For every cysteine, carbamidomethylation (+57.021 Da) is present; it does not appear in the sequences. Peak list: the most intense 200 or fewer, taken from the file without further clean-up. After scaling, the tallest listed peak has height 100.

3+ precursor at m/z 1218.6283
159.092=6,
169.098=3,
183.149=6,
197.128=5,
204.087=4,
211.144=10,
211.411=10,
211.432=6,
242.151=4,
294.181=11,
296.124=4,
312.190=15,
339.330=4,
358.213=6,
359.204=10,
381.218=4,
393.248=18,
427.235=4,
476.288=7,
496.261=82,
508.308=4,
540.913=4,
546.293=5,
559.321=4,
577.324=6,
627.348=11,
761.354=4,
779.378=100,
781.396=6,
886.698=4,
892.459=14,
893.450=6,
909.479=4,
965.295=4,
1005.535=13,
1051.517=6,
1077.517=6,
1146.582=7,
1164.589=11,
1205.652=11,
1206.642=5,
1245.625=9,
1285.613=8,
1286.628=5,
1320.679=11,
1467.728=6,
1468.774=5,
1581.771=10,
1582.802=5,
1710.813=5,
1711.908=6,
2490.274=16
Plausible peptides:
1. TPLFSVYDQLPPVVTTWQNFDSLLIPADHPSR	0.90
Modifications: none
Molecular formula: C170H253N41O49
Calculated mass: 3652.8566 Da
Share of listed intensity explained: 75%
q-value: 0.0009
Observed mass: 3652.863 Da
Order not fixed by the main ion series: T1-L3, F4-S5, V6-Q9, P11-Q18, S22-L23, P26-D28, P30-R32
Fragment ions: imm W 159.092; internal PA 169.098; internal PL-CO 183.149; internal PV 197.128; internal PL 211.144; b_3-H2O 294.181; b_3 312.190; internal PLF 358.213; y_3 359.204; internal PPVV 393.248; y_4 496.261; b_5 546.293; b_6-H2O 627.348; y_7-H2O 761.354; y_7 779.378; y_8 892.459; y_9 1005.535; b_9 1051.517; b_10-H2O 1146.582; b_10 1164.589; y_11 1205.652; y_22(2+) 1245.625; y_12 1320.679; y_13 1467.728; y_14 1581.771; y_22 2490.274

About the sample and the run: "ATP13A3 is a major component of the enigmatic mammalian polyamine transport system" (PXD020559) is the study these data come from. This one is from Cricetulus griseus. Sample details: strain: CHO cells; material: cells; extract: membrane fraction. Enzymatic digestion was performed using trypsin. MS instrument: Q Exactive HF. Fragments with a clear isotope pattern were recalculated as singly charged ions.